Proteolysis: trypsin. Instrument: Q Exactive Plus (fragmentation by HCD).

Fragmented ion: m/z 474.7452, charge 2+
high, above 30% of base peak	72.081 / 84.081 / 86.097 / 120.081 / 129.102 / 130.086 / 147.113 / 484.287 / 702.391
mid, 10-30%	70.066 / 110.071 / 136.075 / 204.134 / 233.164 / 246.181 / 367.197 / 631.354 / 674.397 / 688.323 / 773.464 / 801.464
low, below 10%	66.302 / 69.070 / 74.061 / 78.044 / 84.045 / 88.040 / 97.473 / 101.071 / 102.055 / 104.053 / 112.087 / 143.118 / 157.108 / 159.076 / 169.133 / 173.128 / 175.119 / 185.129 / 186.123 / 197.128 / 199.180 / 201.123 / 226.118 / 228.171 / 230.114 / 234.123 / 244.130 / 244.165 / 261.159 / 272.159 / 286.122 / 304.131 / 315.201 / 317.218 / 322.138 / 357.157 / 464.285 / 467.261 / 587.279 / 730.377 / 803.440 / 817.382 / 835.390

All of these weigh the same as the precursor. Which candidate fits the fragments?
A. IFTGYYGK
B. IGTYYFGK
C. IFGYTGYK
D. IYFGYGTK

Option: A; peptide: IFTGYYGK. Matched b and y fragment ions: 7 for A, 4 for B, 5 for C and 2 for D.

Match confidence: secure
Ions assigned: 74.06: imm. T, 84.08: imm. K-17, 86.10: imm. L/I, 120.08: imm. F, 129.10: y1-18, 130.09: y1-17, 136.08: imm. Y, 147.11: y1, 186.12: y2-18, 204.13: y2, 233.16: a2, 261.16: b2, 304.13: internal TGY-18, 322.14: internal TGY, 367.20: y3, 587.28: y5, 688.32: y6, 817.38: y7-18, 835.39: y7